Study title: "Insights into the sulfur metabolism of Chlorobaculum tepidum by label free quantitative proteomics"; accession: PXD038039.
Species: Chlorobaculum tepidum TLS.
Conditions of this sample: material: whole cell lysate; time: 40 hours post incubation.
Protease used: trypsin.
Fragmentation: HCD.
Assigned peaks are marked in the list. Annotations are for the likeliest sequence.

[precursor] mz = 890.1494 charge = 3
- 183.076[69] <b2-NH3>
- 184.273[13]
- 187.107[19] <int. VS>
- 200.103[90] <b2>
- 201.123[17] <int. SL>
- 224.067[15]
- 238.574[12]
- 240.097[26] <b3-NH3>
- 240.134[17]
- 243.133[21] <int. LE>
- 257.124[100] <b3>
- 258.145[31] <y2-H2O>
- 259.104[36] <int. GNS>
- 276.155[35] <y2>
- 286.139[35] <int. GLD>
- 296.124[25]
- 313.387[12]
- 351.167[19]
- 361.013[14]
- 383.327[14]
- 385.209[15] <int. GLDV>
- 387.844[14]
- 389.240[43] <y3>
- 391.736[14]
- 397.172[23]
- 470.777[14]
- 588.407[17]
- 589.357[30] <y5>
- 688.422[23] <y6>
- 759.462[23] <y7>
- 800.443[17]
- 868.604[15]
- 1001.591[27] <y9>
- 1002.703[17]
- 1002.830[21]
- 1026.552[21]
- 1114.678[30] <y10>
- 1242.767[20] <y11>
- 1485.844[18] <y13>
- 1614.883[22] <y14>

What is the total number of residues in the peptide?
25 residues.

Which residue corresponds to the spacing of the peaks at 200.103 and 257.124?
The gap amounts to 57.021; the matching residue is glycine (G) at residue mass 57.021.

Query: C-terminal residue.
Lysine, i.e. K.

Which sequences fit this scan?
AQGLDVGNSLVEENKLELAVSLLEK
P(correct): 0.99

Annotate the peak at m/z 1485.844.
m/z 1485.844 is y13: the last 13 residues (ENKLELAVSLLEK), charge 1+.

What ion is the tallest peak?
At m/z 257.124 the ion is b3, which denotes the first 3 residues (AQG), charge 1+.

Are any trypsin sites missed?
The missed-cleavage count is 1, with no cut after K15.

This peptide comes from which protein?
Phosphoglycerate kinase (pgk, Q8KAE1), residues 230 to 254.